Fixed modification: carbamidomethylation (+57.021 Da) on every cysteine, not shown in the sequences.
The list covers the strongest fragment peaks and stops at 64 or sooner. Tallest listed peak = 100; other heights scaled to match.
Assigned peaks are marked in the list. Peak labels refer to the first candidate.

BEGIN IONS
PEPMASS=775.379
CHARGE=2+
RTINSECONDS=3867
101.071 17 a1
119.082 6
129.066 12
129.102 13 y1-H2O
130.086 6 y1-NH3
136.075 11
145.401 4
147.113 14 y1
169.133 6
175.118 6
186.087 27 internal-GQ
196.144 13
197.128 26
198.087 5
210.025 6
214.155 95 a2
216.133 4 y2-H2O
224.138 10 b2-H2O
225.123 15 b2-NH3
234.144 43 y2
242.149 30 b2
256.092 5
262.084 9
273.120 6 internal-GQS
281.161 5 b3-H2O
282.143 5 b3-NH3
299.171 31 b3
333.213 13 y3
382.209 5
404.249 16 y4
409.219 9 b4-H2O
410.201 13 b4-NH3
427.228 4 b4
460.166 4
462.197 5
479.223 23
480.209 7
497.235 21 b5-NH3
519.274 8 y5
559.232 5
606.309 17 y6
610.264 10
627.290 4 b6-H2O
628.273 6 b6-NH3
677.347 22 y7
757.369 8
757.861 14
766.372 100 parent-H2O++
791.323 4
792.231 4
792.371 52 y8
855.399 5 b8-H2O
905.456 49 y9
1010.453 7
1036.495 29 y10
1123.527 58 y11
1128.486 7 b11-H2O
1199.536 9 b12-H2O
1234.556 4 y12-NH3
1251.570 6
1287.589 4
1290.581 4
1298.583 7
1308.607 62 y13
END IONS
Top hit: QIGQSMLDASDAVSK
Est. probability: 99%
Mods: none; Theoretical neutral mass: 1548.7454 Da; Matched intensity: 78%; Cleavages seen: 13 of 14; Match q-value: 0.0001; Protein: Uncharacterized protein (Mp_5g00410, A0AAF6BDF8); Protein positions: 168-182; Species: Marchantia polymorpha; Observed mass: 1548.743 Da; Residues the ladder does not order: Q1-I2

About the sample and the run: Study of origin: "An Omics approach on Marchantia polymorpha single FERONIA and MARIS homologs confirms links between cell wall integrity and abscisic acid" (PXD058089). Species: Marchantia polymorpha. The sample: run type: fraction series; material: thallus with rhizoids; pooled conditions: Tak-1, Tak-2, Mpfer-1, Mpmri-1; extract: strong cation exchange fractionation; fraction: SCX fraction 5. Proteolytic enzyme: trypsin. MS2 spectra: HCD, acquired on Q Exactive Plus.